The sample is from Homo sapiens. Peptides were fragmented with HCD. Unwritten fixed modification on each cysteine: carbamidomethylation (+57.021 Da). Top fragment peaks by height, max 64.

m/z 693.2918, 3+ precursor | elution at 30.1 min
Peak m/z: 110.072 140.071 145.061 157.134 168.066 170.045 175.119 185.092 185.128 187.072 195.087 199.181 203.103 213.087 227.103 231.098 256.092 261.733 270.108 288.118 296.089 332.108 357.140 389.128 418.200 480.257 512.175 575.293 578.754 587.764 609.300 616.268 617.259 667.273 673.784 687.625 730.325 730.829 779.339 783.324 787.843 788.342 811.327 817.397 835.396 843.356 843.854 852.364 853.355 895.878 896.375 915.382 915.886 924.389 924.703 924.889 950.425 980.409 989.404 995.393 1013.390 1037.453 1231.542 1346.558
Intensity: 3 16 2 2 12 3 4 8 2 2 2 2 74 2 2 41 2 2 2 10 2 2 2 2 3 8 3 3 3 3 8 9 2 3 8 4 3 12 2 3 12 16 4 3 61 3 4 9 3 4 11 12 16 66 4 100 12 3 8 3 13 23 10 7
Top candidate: TEGSEDLDGHSDPEESFAR (prob. 0.99)
Elemental formula: C84H124N24O38
Monoisotopic mass: 2076.8508 Da
Error: +1.3 ppm
Share of listed intensity explained: 81%
Cleavages seen: 14 of 18
Precursor neutral mass: 2076.854 Da
Annotated peaks:
imm H: 110.072
int GS: 145.061
y1: 175.119
int EG: 187.072
int GH: 195.087
a2: 203.103
b2-H2O: 213.087
int PE: 227.103
b2: 231.098
b3-H2O: 270.108
b3: 288.118
int SED: 332.108
b4-H2O: 357.140
int GSED: 389.128
y7++: 418.200
y4: 480.257
y10-H2O++: 578.754
y10++: 587.764
y5: 609.300
y11++: 616.268
y12++: 673.784
parent-NH3+++: 687.625
y13++: 730.325
y14++: 787.843
y14++ iso1: 788.342
y7: 835.396
y15-H2O++: 843.356
y15-NH3++: 843.854
y15++: 852.364
y16++: 895.878
y17-H2O++: 915.382
y17-NH3++: 915.886
y17++: 924.389
y17++ iso1: 924.889
y8: 950.425
y18-NH3++: 980.409
y9: 1037.453
y11: 1231.542
y12: 1346.558